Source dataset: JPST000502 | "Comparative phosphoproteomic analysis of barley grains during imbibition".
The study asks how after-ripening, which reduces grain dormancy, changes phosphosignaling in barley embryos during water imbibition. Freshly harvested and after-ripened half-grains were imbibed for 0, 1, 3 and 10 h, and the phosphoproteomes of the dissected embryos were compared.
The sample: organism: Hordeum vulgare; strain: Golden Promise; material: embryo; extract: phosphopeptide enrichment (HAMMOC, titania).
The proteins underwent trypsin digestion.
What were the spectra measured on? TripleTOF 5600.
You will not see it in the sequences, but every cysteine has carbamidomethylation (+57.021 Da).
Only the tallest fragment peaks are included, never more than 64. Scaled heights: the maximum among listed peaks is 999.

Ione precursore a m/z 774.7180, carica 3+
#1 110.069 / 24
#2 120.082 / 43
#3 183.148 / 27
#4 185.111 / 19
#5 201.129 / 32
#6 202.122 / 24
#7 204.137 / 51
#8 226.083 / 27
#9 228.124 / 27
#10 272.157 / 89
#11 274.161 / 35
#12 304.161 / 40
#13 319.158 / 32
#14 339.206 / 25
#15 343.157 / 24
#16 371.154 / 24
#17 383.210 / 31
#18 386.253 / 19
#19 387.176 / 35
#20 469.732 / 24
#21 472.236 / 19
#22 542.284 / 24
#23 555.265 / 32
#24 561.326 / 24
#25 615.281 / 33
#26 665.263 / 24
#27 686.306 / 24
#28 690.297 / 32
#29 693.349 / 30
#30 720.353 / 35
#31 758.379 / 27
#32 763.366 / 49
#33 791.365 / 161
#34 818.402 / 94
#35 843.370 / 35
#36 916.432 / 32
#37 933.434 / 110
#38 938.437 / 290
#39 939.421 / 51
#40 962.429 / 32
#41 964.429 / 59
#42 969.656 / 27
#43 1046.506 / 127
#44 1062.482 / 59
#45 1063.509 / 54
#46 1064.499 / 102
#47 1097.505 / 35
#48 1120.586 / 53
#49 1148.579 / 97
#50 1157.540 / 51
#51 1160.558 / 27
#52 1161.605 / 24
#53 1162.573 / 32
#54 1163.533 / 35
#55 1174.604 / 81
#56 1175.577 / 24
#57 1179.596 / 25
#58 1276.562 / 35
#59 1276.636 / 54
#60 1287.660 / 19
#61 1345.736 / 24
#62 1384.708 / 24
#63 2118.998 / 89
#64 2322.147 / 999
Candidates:
  INDRYEFPLQLDLDRDDGK (confidence 75%)
  INDRYEFPIQLDLDRDDGK (confidence 25%)
I/L variants: identical fragment masses.
Annotation (best match): imm. F = 120.082, y2+ = 204.137, y3+ = 319.158, internal PLQ = 339.206, b3+ = 343.157, b6-H2O++ = 387.176, b6+ = 791.365, y7+ = 818.402, y8+ = 933.434, b7+ = 938.437, y9+ = 1046.506, a9+ = 1120.586, b9+ = 1148.579, y10-NH3+ = 1157.540, b10+ = 1276.636, y11+ = 1287.660, y12+ = 1384.708, b17+ = 2118.998, precursor+ = 2322.147